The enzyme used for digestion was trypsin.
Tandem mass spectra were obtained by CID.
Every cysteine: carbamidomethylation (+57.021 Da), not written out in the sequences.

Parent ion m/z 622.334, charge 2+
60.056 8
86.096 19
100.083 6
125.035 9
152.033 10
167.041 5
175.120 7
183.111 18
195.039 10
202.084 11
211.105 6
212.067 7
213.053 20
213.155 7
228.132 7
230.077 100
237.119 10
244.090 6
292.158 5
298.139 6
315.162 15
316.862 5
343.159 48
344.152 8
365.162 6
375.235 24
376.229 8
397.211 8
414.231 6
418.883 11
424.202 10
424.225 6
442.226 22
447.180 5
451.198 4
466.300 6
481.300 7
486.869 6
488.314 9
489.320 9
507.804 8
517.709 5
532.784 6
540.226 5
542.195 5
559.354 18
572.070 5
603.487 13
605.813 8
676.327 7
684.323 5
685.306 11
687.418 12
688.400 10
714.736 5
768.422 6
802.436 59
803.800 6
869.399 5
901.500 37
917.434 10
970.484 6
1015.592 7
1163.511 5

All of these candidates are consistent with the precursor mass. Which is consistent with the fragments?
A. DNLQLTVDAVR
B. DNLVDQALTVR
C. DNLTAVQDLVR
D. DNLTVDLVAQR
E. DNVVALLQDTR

B, sequence DNLVDQALTVR.

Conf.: 99%
Peak labels:
86.096 immonium L/I
175.120 y1
202.084 a2
212.067 b2-18
213.053 b2-17
228.132 internal NL
230.077 b2
244.090 internal DQ
315.162 a3
343.159 b3
375.235 y3
414.231 a4
424.225 b4-18
442.226 b4
488.314 y4
507.804 y9^2+
540.226 b5-17
559.354 y5
685.306 b6
687.418 y6
802.436 y7
901.500 y8
970.484 b9